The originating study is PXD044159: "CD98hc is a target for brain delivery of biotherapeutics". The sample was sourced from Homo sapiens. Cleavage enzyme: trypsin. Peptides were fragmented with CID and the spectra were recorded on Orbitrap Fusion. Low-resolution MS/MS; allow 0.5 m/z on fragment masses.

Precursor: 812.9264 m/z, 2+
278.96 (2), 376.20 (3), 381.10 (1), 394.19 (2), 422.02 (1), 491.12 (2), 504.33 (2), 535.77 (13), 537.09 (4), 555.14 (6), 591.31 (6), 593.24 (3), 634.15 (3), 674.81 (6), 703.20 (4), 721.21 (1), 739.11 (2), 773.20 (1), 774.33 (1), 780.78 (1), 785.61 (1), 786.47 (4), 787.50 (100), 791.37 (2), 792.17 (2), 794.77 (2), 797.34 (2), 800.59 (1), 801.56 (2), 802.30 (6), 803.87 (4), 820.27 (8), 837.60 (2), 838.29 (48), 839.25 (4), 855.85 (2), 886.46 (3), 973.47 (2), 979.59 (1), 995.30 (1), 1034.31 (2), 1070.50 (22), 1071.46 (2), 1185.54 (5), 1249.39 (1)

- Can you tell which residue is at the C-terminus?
  Lysine (K).

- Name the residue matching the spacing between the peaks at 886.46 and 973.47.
  The gap comes to 87.01. The residue that fits is serine (S), residue mass 87.03.

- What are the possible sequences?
  EFYDPSVPVSQK[+229.1629] (99%)

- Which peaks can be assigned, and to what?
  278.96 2 ?
376.20 3 y1
381.10 1 ?
394.19 2 ?
422.02 1 ?
491.12 2 ?
504.33 2 ?
535.77 13 y8^2+
537.09 4 b4-H2O
555.14 6 b4
591.31 6 y3
593.24 3 y9^2+
634.15 3 b5-H2O
674.81 6 y10^2+
703.20 4 ?
721.21 1 b6-H2O
739.11 2 b6
773.20 1 ?
774.33 1 ?
780.78 1 ?
785.61 1 ?
786.47 4 ?
787.50 100 y5
791.37 2 ?
792.17 2 ?
794.77 2 ?
797.34 2 ?
800.59 1 ?
801.56 2 ?
802.30 6 ?
803.87 4 precursor-H2O^2+
820.27 8 b7-H2O
837.60 2 ?
838.29 48 b7
839.25 4 b7 iso1
855.85 2 ?
886.46 3 y6
973.47 2 y7
979.59 1 ?
995.30 1 ?
1034.31 2 ?
1070.50 22 y8
1071.46 2 y8 iso1
1185.54 5 y9
1249.39 1 ?

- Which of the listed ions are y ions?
  y1, y3, y5, y6, y7, y8, y9 and y10.